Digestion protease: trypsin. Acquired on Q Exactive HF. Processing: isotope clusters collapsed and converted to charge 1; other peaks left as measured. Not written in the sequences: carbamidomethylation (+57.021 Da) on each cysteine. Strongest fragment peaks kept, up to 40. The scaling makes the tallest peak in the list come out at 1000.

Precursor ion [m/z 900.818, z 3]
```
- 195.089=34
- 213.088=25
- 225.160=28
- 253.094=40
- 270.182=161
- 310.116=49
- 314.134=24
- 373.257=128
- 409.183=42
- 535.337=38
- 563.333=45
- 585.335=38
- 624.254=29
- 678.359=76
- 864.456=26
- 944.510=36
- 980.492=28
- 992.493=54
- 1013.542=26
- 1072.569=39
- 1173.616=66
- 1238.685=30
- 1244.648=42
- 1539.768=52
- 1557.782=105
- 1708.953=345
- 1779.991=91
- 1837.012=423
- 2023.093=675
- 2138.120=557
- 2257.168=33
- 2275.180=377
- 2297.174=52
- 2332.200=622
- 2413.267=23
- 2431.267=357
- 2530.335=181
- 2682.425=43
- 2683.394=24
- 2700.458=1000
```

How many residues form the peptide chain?
25 residues in total.

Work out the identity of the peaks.
195.089 internal-GH; 213.088 internal-PD; 253.094 internal-HD; 270.182 b3; 310.116 internal-GHD; 373.257 y3; 409.183 internal-VGHD; 535.337 a6; 563.333 b6; 585.335 y5; 678.359 b7; 992.493 b10; 1238.685 y11-NH3; 1708.953 y15; 1779.991 y16; 1837.012 y17; 2023.093 y18; 2138.120 y19; 2257.168 y20-H2O; 2275.180 y20; 2332.200 y21; 2413.267 y22-H2O; 2431.267 y22; 2530.335 y23; 2700.458 precursor

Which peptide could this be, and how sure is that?
AVVVGHDWGAPVAWTTAQLRPDVVR
Conf.: 99%
Could also be: -

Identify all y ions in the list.
y3, y5, y15, y16, y17, y18, y19, y20, y21, y22 and y23.

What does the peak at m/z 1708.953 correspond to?
The annotation at m/z 1708.953 is y15, which stands for the last 15 residues (PVAWTTAQLRPDVVR), charge 1+.

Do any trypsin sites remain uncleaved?
No.

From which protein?
Soluble epoxide hydrolase (SRIMR7_36265, A0ABY3ZBC9), residues 622 to 646.